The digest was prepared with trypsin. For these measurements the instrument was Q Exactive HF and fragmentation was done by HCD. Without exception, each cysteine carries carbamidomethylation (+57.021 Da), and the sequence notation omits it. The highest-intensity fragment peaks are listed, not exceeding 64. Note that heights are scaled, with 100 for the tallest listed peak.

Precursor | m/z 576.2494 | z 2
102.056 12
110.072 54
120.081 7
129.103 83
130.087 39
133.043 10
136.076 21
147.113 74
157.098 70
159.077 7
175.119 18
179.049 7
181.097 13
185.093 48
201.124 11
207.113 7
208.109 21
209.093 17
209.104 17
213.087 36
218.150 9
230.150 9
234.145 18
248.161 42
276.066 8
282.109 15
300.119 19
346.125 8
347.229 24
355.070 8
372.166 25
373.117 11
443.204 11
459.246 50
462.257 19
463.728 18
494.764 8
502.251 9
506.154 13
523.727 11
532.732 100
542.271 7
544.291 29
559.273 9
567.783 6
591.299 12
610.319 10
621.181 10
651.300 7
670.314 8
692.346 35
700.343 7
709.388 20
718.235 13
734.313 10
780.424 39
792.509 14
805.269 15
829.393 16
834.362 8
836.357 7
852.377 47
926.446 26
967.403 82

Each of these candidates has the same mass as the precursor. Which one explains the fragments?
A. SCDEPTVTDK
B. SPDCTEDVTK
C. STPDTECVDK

Chosen: B (SPDCTEDVTK). b and y ions matched to peaks: 3 for A, 12 for B and 2 for C.

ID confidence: firm
Assignments:
* 102.06 = E immonium
* 129.10 = y1-H2O
* 130.09 = y1-NH3
* 133.04 = C(cam) immonium
* 147.11 = y1
* 157.10 = a2
* 185.09 = b2
* 201.12 = internal VT
* 213.09 = internal PD
* 230.15 = y2-H2O
* 248.16 = y2
* 276.07 = internal DC
* 282.11 = b3-H2O
* 300.12 = b3
* 346.13 = internal TED
* 347.23 = y3
* 373.12 = internal PDC
* 462.26 = y4
* 506.15 = internal DCTE
* 523.73 = y9-H2O++
* 532.73 = y9++
* 591.30 = y5
* 692.35 = y6
* 718.24 = internal PDCTED
* 805.27 = b7
* 834.36 = y7-H2O
* 852.38 = y7
* 967.40 = y8